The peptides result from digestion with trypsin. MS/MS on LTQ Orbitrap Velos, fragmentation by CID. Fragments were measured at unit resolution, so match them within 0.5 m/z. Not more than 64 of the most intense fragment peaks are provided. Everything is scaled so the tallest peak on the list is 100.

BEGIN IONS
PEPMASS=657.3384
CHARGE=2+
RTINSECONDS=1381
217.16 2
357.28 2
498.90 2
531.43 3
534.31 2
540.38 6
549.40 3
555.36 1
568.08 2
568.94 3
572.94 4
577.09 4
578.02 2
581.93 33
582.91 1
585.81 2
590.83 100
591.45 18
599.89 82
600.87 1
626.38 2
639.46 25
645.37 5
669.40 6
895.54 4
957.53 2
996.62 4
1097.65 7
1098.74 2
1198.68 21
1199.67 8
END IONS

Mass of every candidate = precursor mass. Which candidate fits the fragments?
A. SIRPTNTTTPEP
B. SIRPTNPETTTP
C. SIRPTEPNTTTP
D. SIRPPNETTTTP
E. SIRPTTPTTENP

SIRPTNPETTTP, labeled B. Matched b and y fragment ions: 7 for A, 13 for B, 11 for C, 10 for D and 5 for E.

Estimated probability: 99%
Assignments: 590.83 b11-H2O²⁺, 599.89 b11²⁺, 1198.68 b11, 1199.67 b11+i, 1097.65 b10, 669.40 b6, 645.37 y6, 996.62 b9, 895.54 b8, 549.40 b10²⁺, 957.53 y9, 498.90 b9²⁺, 1098.74 b10+i, 357.28 b3, 217.16 y2, 555.36 b5